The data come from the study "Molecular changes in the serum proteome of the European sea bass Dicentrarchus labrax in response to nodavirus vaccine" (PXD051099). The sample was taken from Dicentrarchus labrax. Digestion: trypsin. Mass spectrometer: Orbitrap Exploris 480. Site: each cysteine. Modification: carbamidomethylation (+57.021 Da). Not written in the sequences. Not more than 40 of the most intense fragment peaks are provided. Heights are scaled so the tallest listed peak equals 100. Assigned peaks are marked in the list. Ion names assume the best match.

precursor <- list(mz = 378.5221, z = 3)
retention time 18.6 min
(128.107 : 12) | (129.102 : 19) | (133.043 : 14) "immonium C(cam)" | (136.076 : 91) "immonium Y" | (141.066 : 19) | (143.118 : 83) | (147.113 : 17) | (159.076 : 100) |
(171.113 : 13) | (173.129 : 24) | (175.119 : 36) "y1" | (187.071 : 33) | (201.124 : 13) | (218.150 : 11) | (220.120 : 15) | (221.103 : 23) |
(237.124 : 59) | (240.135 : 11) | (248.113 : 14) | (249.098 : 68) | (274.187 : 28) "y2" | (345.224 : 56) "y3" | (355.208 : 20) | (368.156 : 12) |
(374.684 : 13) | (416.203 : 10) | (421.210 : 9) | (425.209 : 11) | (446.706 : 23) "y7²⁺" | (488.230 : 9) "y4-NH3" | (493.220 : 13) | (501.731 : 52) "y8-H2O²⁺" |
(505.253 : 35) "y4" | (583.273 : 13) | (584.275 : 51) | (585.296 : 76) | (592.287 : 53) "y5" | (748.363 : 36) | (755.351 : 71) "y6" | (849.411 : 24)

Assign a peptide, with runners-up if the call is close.
LQHYSCAVR
Est. probability: 99%
Other contenders: -

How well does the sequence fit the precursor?
Compared with the calculated m/z (378.5222), the error amounts to -0.3 ppm.

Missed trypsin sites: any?
It has none.

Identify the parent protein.
Cystatin fetuin-B-type domain-containing protein (A0A8C4H319), residues 121 to 129.